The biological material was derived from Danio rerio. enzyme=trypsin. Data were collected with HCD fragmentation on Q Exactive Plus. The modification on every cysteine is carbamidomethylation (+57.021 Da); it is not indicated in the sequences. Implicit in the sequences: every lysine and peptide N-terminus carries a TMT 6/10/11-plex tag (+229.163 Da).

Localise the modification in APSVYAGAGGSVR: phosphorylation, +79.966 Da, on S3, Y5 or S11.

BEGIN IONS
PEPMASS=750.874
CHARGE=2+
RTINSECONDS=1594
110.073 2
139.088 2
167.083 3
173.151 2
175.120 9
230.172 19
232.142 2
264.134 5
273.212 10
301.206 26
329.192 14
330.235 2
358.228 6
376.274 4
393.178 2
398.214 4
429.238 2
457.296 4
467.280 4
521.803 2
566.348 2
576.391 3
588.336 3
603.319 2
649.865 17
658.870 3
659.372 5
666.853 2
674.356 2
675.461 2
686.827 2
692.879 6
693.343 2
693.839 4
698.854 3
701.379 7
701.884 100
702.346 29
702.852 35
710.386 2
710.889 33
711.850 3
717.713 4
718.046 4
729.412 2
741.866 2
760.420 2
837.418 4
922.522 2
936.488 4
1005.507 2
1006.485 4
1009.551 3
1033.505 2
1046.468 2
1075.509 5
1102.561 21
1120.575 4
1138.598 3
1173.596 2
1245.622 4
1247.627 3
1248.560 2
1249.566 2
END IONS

Modification site S3, peptide APS[+79.9663]VYAGAGGSVR. When tested against y_9 at 837.418 and y_10 at 936.488, the placement at S3 holds and the placement at Y5 does not. y_8 at 674.356, y_9 at 837.418 and y_10 at 936.488 can be matched with the modification on S3, but not with it on S11.

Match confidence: confident
Interpreted peaks:
- 175.12: y_1
- 230.17: cleaved tag
- 273.21: a_1
- 301.21: b_1
- 467.28: b_3-98
- 566.35: b_4-98
- 603.32: y_7
- 674.36: y_8
- 701.88: precursor-98^2
- 729.41: b_5-98
- 741.87: precursor-18^2
- 837.42: y_9
- 936.49: y_10
- 1005.51: y_11-98
- 1102.56: y_12-98